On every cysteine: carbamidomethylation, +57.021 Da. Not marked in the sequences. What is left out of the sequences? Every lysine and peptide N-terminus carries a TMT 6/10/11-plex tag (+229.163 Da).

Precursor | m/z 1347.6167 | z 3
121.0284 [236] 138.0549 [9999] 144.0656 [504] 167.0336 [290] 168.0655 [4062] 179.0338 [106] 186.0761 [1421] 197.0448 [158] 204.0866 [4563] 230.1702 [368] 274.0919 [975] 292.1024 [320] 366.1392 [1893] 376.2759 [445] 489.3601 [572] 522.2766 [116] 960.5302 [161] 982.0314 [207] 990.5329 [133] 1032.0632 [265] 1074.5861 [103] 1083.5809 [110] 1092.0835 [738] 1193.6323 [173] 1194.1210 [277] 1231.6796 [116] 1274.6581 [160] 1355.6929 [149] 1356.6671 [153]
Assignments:
| m/z | ion |
|---|---|
| 376.2759 | y1+ |
| 489.3601 | y2+ |
| 960.5302 | y6+ |
| 1231.6796 | y9+ |
| 522.2766 | b2+ |
| 138.0549 | HexNAc fragment |
| 144.0656 | HexNAc fragment |
| 168.0655 | HexNAc-2H2O |
| 186.0761 | HexNAc-H2O |
| 204.0866 | HexNAc |
| 366.1392 | HexHexNAc |
| 1092.0835 | Y1++ |
| 1193.6323 | Y2++ |
| 1274.6581 | Y3++ |
| 230.1702 | tag ion |
Best hit: YENLSAINNQDIK plus an N-glycan near 2061 Da; its composition is open
Chance of being right: 0.90
Precursor neutral mass: 4039.828 Da

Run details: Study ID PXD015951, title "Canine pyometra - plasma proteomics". Species: Canis lupus familiaris. Experimental condition: material: blood plasma. Digestion protease: trypsin. Acquisition was done on Q Exactive Plus.